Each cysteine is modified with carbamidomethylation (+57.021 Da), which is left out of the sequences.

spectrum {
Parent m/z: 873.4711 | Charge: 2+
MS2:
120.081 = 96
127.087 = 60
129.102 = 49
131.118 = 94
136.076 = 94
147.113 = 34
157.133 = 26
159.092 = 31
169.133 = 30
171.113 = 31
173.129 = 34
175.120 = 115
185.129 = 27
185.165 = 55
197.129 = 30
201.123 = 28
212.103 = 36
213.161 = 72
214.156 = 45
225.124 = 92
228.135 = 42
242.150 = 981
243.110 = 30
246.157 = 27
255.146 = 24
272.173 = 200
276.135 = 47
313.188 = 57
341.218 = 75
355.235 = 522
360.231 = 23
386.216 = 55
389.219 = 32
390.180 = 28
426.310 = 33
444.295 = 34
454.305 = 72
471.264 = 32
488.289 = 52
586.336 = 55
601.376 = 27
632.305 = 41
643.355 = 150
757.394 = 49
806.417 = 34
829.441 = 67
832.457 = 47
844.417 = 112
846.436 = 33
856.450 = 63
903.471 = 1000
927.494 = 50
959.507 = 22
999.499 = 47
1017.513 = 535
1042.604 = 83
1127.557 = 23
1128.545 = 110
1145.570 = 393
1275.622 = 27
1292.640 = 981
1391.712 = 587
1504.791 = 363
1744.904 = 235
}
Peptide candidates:
1) IQIVFQNPYGSLNPR | very high
PTMs: none
Elemental formula: C80H124N22O22
Monoisotopic mass: 1744.9261 Da
Mass error: +0.9 ppm
Share of listed intensity explained: 84%
Bond coverage: 12 of 14
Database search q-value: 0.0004
Precursor neutral mass: 1744.928 Da
Marked peaks: 903.471 y8, 242.150 b2, 1292.640 y11, 1391.712 y12, 1017.513 y9, 355.235 b3, 1145.570 y10, 1504.791 y13, 272.173 y2, 643.355 y6, 175.120 y1, 1128.545 y10-NH3, 120.081 immonium F, 136.076 immonium Y, 225.124 b2-NH3, 341.218 QIV internal, 454.305 b4, 213.161 IV internal, 586.336 y5, 386.216 y3, 185.165 IV-CO internal, 488.289 QIVF internal, 276.135 FQ internal, 999.499 y9-H2O, 214.156 a2, 228.135 LN internal, 632.305 PYGSLN internal, 212.103 NP internal, 173.129 SL-CO internal, 806.417 y7, 426.310 a4, 243.110 QN internal, 390.180 FQN internal, 201.123 SL internal, 1275.622 y11-NH3, 601.376 b5, 255.146 y2-NH3, 1127.557 y10-H2O, 360.231 IVF internal

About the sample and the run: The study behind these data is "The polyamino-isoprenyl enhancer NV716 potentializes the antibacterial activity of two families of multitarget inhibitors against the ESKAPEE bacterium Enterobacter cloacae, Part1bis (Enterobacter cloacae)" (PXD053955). The sample material stems from Enterobacter cloacae. Sample conditions: strain: ATCC 23355; material: cell lysate; extract: streptavidin enrichment of click-labelled proteins. Proteins were subjected to digestion with trypsin. The instrument used was Q Exactive Plus. Multiply charged fragments may be listed at their singly charged m/z, since the data were charge-deconvoluted.